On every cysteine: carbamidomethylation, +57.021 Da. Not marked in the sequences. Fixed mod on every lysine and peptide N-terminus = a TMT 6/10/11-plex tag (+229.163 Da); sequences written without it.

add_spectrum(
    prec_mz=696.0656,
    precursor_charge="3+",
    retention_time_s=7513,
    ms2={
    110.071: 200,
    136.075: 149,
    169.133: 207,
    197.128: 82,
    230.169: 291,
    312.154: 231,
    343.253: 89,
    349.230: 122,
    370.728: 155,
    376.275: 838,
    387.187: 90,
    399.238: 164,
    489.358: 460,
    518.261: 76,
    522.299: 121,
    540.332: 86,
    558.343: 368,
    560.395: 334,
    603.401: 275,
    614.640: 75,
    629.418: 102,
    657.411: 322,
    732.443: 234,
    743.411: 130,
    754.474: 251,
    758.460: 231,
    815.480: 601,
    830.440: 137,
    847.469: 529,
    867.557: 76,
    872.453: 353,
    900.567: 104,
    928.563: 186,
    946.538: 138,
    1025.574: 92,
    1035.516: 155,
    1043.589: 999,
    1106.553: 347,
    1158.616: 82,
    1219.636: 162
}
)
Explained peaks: 376.275 = y1 +K | 489.358 = y2 +I | 603.401 = y3 +N | 732.443 = y4 +E | 847.469 = y5 +D | 946.538 = y6 +V | 522.299 = y7 2+ +P | 1158.616 = y8 +D | 343.253 = b1 +L | 558.343 = b4 +GAS | 657.411 = b5 +V | 758.460 = b6 +T | 815.480 = b7 +G | 928.563 = b8 +I | 1043.589 = b9 +D | 830.440 = y5-NH3 | 540.332 = b4-H2O | 1025.574 = b9-H2O | 629.418 = a5 | 900.567 = a8 | 169.133 = int(PV-CO) | 197.128 = int(PV) | 312.154 = int(DPV) | 387.187 = int(TGID) | 230.169 = tag ion
Best hit: LGASVTGIDPVDENIK [0.99]
Modifications: only the fixed ones
Formula: C86[13C]8H158N20[15N]2O30
Monoisotopic mass: 2085.1723 Da
Bond coverage: 13 of 15
Residues whose order the peaks leave open: G2-S4

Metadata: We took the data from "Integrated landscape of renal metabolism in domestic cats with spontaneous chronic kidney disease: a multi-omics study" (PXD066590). The biological source of the sample is Felis catus. Experimental condition: material: kidney cortex. Protease for the digest: trypsin. The instrument in this experiment was Orbitrap Fusion Lumos.